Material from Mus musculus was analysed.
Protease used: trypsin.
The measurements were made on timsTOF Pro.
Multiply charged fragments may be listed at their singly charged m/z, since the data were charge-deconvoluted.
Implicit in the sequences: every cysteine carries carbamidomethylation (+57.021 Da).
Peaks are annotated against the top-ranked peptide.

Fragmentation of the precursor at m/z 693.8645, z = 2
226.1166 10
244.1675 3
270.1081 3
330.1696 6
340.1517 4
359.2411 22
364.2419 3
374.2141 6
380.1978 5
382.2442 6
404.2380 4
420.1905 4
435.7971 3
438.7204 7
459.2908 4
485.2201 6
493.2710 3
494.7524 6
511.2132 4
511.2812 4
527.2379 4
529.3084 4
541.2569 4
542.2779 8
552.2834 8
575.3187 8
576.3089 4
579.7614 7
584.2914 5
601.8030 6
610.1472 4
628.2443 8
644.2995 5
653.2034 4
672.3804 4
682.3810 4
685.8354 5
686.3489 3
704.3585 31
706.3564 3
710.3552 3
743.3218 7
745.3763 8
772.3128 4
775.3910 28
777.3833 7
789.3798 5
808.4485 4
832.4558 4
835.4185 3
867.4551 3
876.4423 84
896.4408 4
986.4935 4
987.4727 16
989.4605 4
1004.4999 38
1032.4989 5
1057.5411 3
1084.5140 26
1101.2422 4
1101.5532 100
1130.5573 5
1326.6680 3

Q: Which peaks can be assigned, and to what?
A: 359.2411 -> y3 +AIR; 575.3187 -> y5 +TD; 704.3585 -> y6 +E; 775.3910 -> y7 +A; 876.4423 -> y8 +T; 438.7204 -> y8(2+); 1004.4999 -> y9 +Q; 1101.5532 -> y10 +P; 601.8030 -> y11(2+) +T; 511.2812 -> b5; 686.3489 -> y6-18; 986.4935 -> y9-18; 987.4727 -> y9-17; 1084.5140 -> y10-17; 542.2779 -> y10-18(2+); 493.2710 -> b5-18; 896.4408 -> b9-17; 226.1166 -> int PQ

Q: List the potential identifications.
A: ALTPQTAETDAIR
Est. probability: 0.99

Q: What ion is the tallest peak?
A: It is y10 at m/z 1101.5532: the last 10 residues (PQTAETDAIR), charge 1+.

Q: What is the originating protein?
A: EARP and GARP complex-interacting protein 1 (Eipr1, Q8K0G5), residues 17 to 29.